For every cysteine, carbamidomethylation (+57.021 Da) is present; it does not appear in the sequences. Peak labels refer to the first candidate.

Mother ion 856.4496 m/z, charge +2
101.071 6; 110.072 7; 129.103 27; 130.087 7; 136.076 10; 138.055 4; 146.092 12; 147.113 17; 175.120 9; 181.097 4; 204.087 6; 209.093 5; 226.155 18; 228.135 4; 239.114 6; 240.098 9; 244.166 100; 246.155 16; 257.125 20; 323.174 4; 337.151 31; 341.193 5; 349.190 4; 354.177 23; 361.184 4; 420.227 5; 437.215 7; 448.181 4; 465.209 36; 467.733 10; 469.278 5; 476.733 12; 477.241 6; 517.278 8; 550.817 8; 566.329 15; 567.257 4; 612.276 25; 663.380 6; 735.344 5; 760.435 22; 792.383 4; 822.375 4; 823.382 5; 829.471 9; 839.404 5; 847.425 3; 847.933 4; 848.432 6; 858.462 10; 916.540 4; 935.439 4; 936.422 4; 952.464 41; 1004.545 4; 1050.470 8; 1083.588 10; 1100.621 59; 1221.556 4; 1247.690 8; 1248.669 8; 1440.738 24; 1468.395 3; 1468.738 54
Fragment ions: {"y1 +K": 147.113, "y2 +P": 244.166, "y4 +PQ": 469.278, "y5 +P": 566.329, "y6 +P": 663.380, "y7 +P": 760.435, "y8 +R": 916.540, "y10 +PS": 1100.621, "y10^2": 550.817, "y11 +F": 1247.690, "b2 +(pyro)-QP": 209.093, "b3 +Q": 337.151, "b4 +Q": 465.209, "b5 +F": 612.276, "b8 +PSR": 952.464, "b8^2": 476.733, "b13": 1468.738, "y1-H2O": 129.103, "y1-NH3": 130.087, "y2-H2O": 226.155, "y10-NH3": 1083.588, "b4-NH3": 448.181, "b8-NH3": 935.439, "b8-H2O^2": 467.733, "a2": 181.097, "a4": 437.215, "a13": 1440.738, "p-NH3^2": 847.933, "int(QQ)": 257.125, "int(PPQ)": 323.174, "int(PSR)": 341.193, "int(PQQ)": 354.177, "int(PPPQ)": 420.227, "int(PPPPQ)": 517.278, "immonium Q": 101.071, "p-NH3^2+i": 848.432}
Call: (pyro)-QPQQFPSRPPPPQPK
Probability correct: 99%
Competing matches: none found
Modified residues: cyclisation to pyroglutamate on the N-terminus
Chemical formula: C79H118N22O21
Calculated monoisotopic mass: 1710.8842 Da
Cleavages seen: 11 of 14
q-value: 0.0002
Taxon: Homo sapiens
Neutral mass: 1710.885 Da
Order not shown by the fragments: Q1-P2, P6-S7, P12-Q13

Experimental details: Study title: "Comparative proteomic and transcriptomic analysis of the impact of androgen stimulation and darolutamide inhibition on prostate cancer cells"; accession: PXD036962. Species of origin: Homo sapiens. VCaP cells lysed in 5% SDS, trypsin digestion (S-trap), high-pH reverse phase fractionation into 6 fractions, 2 h nanoLC-MS/MS on Q Exactive Plus, label-free quantification with MaxQuant. Conditions of this sample: strain: VCaP; material: prostate cancer cell line. Protein digestion was performed with trypsin. The instrument was Q Exactive Plus, and the fragmentation method was HCD.